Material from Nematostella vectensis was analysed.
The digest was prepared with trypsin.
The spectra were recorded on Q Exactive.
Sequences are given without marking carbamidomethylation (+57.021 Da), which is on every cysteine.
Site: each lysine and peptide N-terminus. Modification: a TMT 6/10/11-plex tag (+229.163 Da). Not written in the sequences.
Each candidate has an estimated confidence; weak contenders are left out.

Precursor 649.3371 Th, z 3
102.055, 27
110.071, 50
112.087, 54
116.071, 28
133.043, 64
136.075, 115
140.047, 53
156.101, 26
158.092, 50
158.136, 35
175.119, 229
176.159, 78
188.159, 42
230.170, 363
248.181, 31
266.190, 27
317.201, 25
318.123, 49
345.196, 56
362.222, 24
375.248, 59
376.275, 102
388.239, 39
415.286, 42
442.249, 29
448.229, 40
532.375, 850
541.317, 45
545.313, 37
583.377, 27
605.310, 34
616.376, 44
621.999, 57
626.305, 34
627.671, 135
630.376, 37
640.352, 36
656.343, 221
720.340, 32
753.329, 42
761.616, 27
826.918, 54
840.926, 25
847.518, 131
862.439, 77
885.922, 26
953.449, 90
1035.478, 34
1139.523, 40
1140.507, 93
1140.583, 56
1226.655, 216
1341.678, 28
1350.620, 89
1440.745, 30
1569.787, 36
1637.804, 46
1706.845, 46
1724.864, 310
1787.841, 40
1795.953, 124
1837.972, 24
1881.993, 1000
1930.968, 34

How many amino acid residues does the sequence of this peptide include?
12 amino acid residues.

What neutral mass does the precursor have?
With 1.00728 as the proton mass, (m/z − 1.00728) × 3 = 1944.989 Da.

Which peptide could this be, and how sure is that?
M[+15.9949]EVDYSETVDKR (very strong)

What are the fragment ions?
102.055 is immonium E | 112.087 is immonium R-NH3 | 136.075 is immonium Y | 158.092 is y(1)-NH3 | 175.119 is y(1) | 230.170 is intact tag | 442.249 is b(2)-CH4SO | 532.375 is y(2) | 541.317 is b(3)-CH4SO | 605.310 is b(3) | 630.376 is y(3)-NH3 | 656.343 is b(4)-CH4SO | 720.340 is b(4) | 847.518 is y(5) | 1035.478 is b(7)-CH4SO | 1226.655 is y(8) | 1341.678 is y(9) | 1350.620 is b(10)-CH4SO | 1440.745 is y(10) | 1569.787 is y(11)

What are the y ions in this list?
y1, y2, y5, y8, y9, y10 and y11.